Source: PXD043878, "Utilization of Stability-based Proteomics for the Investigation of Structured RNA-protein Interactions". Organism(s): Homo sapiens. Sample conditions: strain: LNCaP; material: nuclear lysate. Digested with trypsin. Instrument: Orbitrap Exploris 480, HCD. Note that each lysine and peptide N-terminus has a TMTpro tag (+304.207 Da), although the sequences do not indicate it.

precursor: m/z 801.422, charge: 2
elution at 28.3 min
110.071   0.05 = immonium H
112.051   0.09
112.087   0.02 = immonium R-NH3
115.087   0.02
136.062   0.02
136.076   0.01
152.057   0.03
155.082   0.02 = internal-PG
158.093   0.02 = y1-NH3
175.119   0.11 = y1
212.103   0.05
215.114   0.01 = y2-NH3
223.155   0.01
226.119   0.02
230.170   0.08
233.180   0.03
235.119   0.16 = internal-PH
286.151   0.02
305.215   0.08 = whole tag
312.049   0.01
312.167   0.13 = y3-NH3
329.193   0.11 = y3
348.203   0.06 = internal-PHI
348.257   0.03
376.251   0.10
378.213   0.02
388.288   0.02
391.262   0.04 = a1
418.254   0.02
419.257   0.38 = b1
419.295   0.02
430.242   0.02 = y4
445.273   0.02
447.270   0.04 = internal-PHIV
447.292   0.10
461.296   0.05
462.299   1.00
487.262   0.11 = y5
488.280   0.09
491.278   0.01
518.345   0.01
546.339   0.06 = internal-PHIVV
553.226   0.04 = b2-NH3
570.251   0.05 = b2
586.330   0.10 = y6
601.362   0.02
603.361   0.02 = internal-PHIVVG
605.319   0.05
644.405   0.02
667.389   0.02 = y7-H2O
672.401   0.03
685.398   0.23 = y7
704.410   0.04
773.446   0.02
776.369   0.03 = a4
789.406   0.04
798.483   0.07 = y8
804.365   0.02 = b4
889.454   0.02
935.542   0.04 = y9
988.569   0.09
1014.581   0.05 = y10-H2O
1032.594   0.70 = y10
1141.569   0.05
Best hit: NC(+47.98)PHIVVGTPGR (0.90)
Chemical formula: C61[13C]7H113N19[15N]2O21S
Theoretical neutral mass: 1600.8316 Da
Explained intensity: 55%
Backbone bonds with an ion: 10 of 11
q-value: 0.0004
Taxon: Homo sapiens
Neutral mass: 1600.829 Da